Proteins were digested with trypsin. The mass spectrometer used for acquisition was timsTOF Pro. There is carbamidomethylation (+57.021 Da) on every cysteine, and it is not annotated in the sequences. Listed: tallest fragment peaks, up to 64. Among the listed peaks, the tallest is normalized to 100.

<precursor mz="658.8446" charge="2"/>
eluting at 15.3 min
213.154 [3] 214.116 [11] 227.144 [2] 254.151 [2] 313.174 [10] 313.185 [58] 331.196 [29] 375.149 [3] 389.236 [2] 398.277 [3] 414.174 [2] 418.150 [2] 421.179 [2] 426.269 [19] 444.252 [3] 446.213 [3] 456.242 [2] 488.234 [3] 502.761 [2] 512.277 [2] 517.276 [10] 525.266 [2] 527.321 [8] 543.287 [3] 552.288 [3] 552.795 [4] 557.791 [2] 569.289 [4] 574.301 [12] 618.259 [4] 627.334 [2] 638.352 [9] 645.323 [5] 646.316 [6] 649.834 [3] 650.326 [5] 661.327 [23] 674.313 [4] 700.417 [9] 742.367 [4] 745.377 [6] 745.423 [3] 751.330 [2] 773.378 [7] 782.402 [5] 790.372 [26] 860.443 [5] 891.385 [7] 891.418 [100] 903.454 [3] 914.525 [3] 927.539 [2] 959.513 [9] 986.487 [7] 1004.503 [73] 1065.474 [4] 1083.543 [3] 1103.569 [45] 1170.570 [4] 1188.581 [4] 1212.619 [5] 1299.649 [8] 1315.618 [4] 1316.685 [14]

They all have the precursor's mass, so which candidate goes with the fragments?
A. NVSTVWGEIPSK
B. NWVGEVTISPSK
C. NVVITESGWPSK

C.

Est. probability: 99%
Labelled peaks: 331.196 y3, 517.276 y4, 574.301 y5, 661.327 y6, 790.372 y7, 891.418 y8, 446.213 y8++, 1004.503 y9, 502.761 y9++, 1103.569 y10, 552.288 y10++, 214.116 b2, 313.185 b3, 426.269 b4, 527.321 b5, 986.487 b9, 1083.543 b10, 1170.570 b11, 543.287 y10-H2O++, 638.352 b6-H2O, 782.402 b8-H2O, 398.277 a4, 649.834 prec-H2O++, 650.326 prec-NH3++, 1316.685 prec, 375.149 internal TESG, 552.795 y10++ isotope